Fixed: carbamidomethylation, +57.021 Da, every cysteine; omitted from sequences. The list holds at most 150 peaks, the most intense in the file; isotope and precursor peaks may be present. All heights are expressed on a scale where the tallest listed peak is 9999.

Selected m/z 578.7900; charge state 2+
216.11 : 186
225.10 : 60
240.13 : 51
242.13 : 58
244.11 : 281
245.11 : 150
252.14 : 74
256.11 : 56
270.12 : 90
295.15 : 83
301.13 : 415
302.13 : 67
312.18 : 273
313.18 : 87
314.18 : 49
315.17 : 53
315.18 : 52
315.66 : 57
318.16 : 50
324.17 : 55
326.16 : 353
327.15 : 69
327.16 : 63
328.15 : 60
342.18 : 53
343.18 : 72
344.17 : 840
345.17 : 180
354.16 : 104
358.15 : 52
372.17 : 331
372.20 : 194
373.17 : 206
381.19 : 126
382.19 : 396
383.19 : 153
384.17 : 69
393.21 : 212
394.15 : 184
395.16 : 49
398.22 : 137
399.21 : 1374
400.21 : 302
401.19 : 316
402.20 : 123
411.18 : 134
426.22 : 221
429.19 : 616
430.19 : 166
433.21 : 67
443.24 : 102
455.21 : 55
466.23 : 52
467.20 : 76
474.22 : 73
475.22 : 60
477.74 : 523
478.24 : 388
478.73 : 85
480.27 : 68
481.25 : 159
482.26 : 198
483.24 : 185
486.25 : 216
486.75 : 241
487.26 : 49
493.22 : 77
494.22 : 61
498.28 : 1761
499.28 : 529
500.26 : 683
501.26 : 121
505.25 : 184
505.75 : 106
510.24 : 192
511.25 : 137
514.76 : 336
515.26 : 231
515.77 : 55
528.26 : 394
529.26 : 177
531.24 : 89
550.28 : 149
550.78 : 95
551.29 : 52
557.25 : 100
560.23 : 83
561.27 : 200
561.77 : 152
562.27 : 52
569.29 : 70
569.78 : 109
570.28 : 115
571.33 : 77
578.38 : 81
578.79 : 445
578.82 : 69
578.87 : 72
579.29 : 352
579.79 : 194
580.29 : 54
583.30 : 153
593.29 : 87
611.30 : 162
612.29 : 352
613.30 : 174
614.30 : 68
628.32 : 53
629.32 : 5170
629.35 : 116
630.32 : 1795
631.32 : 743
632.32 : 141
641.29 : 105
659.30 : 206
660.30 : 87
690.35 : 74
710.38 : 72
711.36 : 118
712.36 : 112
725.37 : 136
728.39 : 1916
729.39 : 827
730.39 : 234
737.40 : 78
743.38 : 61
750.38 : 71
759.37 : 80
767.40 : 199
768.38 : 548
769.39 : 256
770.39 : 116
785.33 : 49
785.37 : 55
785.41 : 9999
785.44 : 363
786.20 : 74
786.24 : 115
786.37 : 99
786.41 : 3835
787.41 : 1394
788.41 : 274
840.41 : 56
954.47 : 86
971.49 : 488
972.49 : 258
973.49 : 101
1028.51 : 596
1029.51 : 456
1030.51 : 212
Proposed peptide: GAGWGVMVSHR
Assignment confidence: 99%
Runners-up: nothing close
Modified residues: none
Molecular formula: C50H77N17O13S
Calculated monoisotopic mass: 1155.5607 Da
Precursor mass error: +4.1 ppm
Bonds covered: 9 of 10
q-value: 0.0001
Observed mass: 1155.565 Da
Order taken from the database: H10-R11
Fragment assignments: 312.18 y2 | 399.21 y3 | 498.28 y4 | 629.32 y5 | 728.39 y6 | 785.41 y7 | 393.21 y7^2+ | 971.49 y8 | 486.25 y8^2+ | 1028.51 y9 | 514.76 y9^2+ | 550.28 y10^2+ | 372.17 b4 | 429.19 b5 | 528.26 b6 | 659.30 b7 | 295.15 y2-NH3 | 382.19 y3-NH3 | 480.27 y4-H2O | 481.25 y4-NH3 | 612.29 y5-NH3 | 710.38 y6-H2O | 711.36 y6-NH3 | 767.40 y7-H2O | 768.38 y7-NH3 | 954.47 y8-NH3 | 477.74 y8-NH3^2+ | 354.16 b4-H2O | 411.18 b5-H2O | 510.24 b6-H2O | 641.29 b7-H2O | 344.17 a4 | 401.19 a5 | 500.26 a6 | 569.78 p-H2O^2+ | 578.79 p^2+ | 216.11 int GW-CO | 225.10 int SH | 244.11 int GW | 301.13 int GWG | 324.17 int VSH | 343.18 int WGV | 455.21 int MVSH | 474.22 int WGVM | 302.13 int GWG 13C | 313.18 y2 13C | 345.17 a4 13C | 383.19 y3-NH3 13C | 400.21 y3 13C | 402.20 a5 13C | 430.19 b5 13C | 478.24 y8-NH3^2+ 13C | 486.75 y8^2+ 13C | 487.26 y8^2+ 13C2 | 499.28 y4 13C | 501.26 a6 13C | 515.26 y9^2+ 13C | 515.77 y9^2+ 13C2 | 529.26 b6 13C | 550.78 y10^2+ 13C | 570.28 p-H2O^2+ 13C | 579.29 p^2+ 13C | 579.79 p^2+ 13C2 | 580.29 p^2+ 13C3 | 613.30 y5-NH3 13C | 614.30 y5-NH3 13C2 | 630.32 y5 13C | 660.30 b7 13C | 729.39 y6 13C | 730.39 y6 13C2 | 769.39 y7-NH3 13C | 770.39 y7-NH3 13C2 | 972.49 y8 13C | 1029.51 y9 13C | 1030.51 y9 13C2

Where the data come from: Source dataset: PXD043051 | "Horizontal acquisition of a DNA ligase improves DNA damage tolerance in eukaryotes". Species sampled: Adineta vaga. Conditions of this sample: material: whole animal soluble protein extract. The digesting enzyme was trypsin. Instrument of acquisition: timsTOF Pro.